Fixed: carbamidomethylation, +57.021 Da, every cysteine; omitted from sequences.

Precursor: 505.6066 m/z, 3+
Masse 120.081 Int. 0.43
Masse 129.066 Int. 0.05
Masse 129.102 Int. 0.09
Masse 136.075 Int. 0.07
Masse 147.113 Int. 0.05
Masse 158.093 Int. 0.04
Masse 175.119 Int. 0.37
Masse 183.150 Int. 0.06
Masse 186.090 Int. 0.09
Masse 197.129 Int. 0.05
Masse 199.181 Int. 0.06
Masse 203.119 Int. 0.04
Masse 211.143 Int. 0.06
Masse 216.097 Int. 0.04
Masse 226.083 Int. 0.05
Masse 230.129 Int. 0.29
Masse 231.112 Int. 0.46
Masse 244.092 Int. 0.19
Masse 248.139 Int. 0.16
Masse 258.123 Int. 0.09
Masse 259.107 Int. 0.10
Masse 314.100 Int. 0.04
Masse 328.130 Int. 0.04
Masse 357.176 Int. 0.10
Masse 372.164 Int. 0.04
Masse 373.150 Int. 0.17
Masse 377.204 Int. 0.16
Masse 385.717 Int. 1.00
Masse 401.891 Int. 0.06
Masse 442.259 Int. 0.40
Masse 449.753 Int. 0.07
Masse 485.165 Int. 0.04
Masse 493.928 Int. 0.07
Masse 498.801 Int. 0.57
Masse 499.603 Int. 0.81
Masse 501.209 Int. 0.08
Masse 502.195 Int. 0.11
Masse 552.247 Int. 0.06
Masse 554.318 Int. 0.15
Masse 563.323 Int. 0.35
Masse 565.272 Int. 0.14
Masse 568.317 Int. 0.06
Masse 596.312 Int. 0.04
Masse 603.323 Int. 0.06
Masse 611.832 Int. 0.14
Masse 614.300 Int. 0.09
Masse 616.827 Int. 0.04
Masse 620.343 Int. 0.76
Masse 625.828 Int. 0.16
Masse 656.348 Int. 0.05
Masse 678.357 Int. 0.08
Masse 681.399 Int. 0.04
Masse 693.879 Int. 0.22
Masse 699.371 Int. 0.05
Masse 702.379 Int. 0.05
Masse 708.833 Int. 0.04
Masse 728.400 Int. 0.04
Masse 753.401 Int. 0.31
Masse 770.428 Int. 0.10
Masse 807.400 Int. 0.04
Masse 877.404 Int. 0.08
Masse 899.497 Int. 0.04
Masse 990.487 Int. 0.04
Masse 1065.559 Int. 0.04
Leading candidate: QFNELIPNRVER
Match probability: 99%
Modified residues: none
Formula: C66H107N21O20
Calculated mass: 1513.8001 Da
Precursor mass error: -1.4 ppm
Cleavages seen: 7 of 11
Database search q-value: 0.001
Order taken from the database: P7-E11
Fragment annotation:
imm(F): 120.08
y(1)-NH3: 158.09
y(1): 175.12
internal-IP-CO: 183.15
internal-IP: 211.14
internal-NE-CO: 216.10
internal-NE-H2O: 226.08
internal-NE: 244.09
a(2): 248.14
b(2)-H2O: 258.12
b(2)-NH3: 259.11
internal-NEL: 357.18
b(3)-H2O: 372.16
b(3)-NH3: 373.15
y(6)-NH3++: 377.20
y(6)++: 385.72
y(7)++: 442.26
y(8)++: 498.80
prec-H2O+++: 499.60
b(4)-H2O: 501.21
b(4)-NH3: 502.20
y(9)-H2O++: 554.32
y(9)++: 563.32
internal-PNRVE: 596.31
y(10)-NH3++: 611.83
y(10)++: 620.34
y(5)-NH3: 656.35
y(11)++: 693.88
y(6)-NH3: 753.40
y(6): 770.43

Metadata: The sample: organism: Metallosphaera javensis; material: whole cells; treatment: none (host monoculture). The sample was digested using trypsin. Instrument: Orbitrap Exploris 480; fragmentation: HCD.